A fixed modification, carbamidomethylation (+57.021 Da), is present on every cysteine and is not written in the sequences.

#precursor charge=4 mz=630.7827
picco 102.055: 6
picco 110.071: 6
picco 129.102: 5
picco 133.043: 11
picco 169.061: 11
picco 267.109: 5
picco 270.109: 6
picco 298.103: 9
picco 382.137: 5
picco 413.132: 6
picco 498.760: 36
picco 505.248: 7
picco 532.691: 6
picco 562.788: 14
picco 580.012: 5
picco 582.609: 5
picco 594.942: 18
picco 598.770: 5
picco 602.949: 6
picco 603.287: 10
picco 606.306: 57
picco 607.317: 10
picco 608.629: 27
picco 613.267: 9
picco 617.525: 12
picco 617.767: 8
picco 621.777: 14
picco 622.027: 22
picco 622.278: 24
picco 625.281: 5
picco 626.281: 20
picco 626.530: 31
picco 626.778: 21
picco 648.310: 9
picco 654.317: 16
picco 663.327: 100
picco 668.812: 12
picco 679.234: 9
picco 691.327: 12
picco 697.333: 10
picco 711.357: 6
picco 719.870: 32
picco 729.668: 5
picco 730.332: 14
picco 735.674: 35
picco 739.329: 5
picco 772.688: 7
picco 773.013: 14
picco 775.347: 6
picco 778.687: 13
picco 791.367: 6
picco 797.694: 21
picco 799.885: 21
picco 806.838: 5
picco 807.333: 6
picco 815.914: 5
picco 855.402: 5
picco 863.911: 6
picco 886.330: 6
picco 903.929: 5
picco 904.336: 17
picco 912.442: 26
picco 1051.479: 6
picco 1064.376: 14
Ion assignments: 505.248 y4, 498.760 y8^2, 562.788 y9^2, 606.306 y10^2, 663.327 y11^2, 719.870 y12^2, 799.885 y13^2, 863.911 y14^2, 912.442 y15^2, 608.629 y15^3, 654.317 y16^3, 697.333 y17^3, 735.674 y18^3, 778.687 y19^3, 797.694 y20^3, 625.281 y5-NH3, 711.357 y12-NH3^2, 791.367 y13-NH3^2, 855.402 y14-NH3^2, 903.929 y15-NH3^2, 169.061 b2-H2O, 298.103 b3-H2O, 413.132 b4-H2O, 679.234 b6-H2O, 904.336 b8-H2O, 1064.376 b9-H2O, 532.691 b9-H2O^2, 102.055 a1, 626.281 prec-H2O^4, 626.530 prec-NH3^4, 267.109 int(EH), 382.137 int(DEH), 110.071 H immonium, 133.043 C(cam) immonium, 626.778 prec-NH3^4+i
ID: EGEDEHPQCLNSQPRTHGWSR
How sure: almost certain, 99%
Molecular formula: C103H154N36O37S; Calculated monoisotopic mass: 2519.0996 Da; Share of listed intensity explained: 70%; Bond coverage: 14 of 20; Neutral mass: 2519.102 Da

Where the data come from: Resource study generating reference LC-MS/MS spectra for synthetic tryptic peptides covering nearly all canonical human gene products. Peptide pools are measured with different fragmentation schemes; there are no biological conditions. Sample details: run type: standard. Fragmentation used: HCD. These are synthetic peptides, not a digest.